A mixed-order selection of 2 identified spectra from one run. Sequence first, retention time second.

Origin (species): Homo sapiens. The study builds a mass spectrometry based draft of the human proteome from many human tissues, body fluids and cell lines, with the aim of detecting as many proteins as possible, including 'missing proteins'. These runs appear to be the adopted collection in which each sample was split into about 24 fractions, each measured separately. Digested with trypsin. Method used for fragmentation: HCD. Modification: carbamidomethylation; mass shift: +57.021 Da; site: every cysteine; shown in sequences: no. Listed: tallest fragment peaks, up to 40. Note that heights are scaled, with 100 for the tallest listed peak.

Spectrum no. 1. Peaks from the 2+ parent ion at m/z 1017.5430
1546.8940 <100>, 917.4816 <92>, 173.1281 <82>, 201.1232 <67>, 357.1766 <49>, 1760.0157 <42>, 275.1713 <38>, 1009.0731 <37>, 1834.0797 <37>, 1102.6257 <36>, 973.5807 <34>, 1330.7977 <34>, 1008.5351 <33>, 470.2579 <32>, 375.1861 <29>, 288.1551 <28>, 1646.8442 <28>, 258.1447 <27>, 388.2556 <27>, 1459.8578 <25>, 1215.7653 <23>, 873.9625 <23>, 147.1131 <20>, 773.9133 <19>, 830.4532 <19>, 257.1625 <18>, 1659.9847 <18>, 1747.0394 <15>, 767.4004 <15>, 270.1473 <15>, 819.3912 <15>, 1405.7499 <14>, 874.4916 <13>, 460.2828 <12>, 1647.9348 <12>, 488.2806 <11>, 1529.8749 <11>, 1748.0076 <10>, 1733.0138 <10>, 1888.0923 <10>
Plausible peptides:
  TVSSLSEDLESTRQIIQK, near certain
Fragment ions: y1+ (147.1131); y2+ (275.1713); y3+ (388.2556); y8+ (973.5807); y9+ (1102.6257); y13++ (773.9133); y14++ (830.4532); y15++ (873.9625); y16++ (917.4816); b2+ (201.1232); b3+ (288.1551); b4+ (375.1861); b15+ (1646.8442); y2-H2O+ (257.1625); y2-NH3+ (258.1447); b3-H2O+ (270.1473); b4-H2O+ (357.1766); b5-H2O+ (470.2579); a2+ (173.1281); parent-H2O++ (1008.5351)
Recorded at 43.6 min

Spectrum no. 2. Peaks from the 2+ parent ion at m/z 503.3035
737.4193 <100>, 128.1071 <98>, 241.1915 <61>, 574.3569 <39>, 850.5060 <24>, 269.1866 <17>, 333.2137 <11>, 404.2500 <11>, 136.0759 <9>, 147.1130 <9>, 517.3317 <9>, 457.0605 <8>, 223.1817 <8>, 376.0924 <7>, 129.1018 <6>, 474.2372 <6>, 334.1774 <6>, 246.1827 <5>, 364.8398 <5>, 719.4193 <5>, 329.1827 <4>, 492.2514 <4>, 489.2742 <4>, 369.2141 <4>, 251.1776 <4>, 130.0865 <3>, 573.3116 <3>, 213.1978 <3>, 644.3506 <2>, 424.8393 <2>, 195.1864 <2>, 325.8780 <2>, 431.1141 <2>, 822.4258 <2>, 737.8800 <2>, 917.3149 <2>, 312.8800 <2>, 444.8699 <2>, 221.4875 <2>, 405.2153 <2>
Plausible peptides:
  [+42.0106]-LLYGLASVK, near certain
Fragment ions: y1+ (147.1130); y2+ (246.1827); y3+ (333.2137); y4+ (404.2500); y5+ (517.3317); y6+ (574.3569); y7+ (737.4193); y7++ (369.2141); y8+ (850.5060); b2+ (269.1866); b4+ (489.2742); y1-H2O+ (129.1018); y1-NH3+ (130.0865); b2-H2O+ (251.1776); a1+ (128.1071); a2+ (241.1915); internal GLAS (329.1827); internal LYG (334.1774); internal YGLA (405.2153); Y immonium (136.0759)
Recorded at 57.3 min